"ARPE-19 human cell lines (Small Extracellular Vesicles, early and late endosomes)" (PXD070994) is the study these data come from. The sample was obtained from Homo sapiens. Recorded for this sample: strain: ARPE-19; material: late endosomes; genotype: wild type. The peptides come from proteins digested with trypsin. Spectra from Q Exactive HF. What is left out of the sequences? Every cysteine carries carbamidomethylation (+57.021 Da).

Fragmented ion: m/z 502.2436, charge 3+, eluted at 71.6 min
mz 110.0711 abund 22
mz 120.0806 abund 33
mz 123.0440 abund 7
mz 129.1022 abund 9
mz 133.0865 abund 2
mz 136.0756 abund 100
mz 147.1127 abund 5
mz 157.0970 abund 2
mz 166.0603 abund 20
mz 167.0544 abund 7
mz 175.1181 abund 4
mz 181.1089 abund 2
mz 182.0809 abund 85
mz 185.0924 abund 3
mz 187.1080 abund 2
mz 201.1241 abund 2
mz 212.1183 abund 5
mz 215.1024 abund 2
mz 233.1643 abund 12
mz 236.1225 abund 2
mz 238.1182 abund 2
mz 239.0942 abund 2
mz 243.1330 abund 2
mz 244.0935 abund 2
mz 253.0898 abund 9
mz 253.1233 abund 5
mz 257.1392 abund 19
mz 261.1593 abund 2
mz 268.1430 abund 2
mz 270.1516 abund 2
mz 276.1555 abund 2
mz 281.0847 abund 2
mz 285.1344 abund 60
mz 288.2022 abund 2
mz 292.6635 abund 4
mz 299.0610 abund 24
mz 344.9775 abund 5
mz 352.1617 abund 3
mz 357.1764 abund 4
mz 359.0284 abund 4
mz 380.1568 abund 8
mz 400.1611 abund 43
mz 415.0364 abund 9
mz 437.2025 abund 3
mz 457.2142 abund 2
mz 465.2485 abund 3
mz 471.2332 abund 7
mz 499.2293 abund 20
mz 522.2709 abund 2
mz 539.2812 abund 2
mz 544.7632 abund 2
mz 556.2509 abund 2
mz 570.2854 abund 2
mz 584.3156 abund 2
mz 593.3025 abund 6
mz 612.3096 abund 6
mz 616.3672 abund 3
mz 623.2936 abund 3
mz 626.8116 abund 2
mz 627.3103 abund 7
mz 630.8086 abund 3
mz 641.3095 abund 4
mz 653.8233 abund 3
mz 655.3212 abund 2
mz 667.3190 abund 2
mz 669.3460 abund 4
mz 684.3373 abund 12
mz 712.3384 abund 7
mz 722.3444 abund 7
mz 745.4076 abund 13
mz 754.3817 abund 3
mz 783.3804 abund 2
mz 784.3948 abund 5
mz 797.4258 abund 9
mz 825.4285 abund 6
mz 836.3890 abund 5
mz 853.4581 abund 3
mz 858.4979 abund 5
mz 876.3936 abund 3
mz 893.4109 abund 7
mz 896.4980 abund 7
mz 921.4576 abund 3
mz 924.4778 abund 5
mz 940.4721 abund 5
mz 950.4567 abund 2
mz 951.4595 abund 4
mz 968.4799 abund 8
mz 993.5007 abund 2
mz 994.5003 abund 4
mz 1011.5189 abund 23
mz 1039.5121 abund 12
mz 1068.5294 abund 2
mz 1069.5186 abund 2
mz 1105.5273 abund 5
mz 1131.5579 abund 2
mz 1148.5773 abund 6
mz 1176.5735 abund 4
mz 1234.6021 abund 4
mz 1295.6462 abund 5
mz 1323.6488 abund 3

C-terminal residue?
It is tyrosine (Y).

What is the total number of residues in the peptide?
Peptide length = 13 residues.

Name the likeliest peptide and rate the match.
FHDVLGNERPSAY
Posterior probability: 0.99
Next best: none found

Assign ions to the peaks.
110.0711 [immonium H], 120.0806 [immonium F], 136.0756 [immonium Y], 157.0970 [int PS-CO], 182.0809 [y1], 185.0924 [int PS], 187.1080 [int DV-CO], 215.1024 [int DV], 244.0935 [int NE], 257.1392 [a2], 285.1344 [b2], 352.1617 [int HDV], 400.1611 [b3], 437.2025 [y4], 457.2142 [int GNER], 465.2485 [int HDVL], 471.2332 [a4], 499.2293 [b4], 544.7632 [y10-NH3(2+)], 584.3156 [a5], 593.3025 [y5], 612.3096 [b5], 626.8116 [b11(2+)], 669.3460 [b6], 722.3444 [y6], 783.3804 [b7], 836.3890 [y7], 876.3936 [y8-NH3], 893.4109 [y8], 1068.5294 [b9], 1234.6021 [b11-H2O], 1295.6462 [a12], 1323.6488 [b12]

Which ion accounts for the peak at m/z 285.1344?
The identity of the m/z 285.1344 peak is b2: the first 2 residues (FH), charge 1+.

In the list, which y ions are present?
y1, y4, y5, y6, y7 and y8.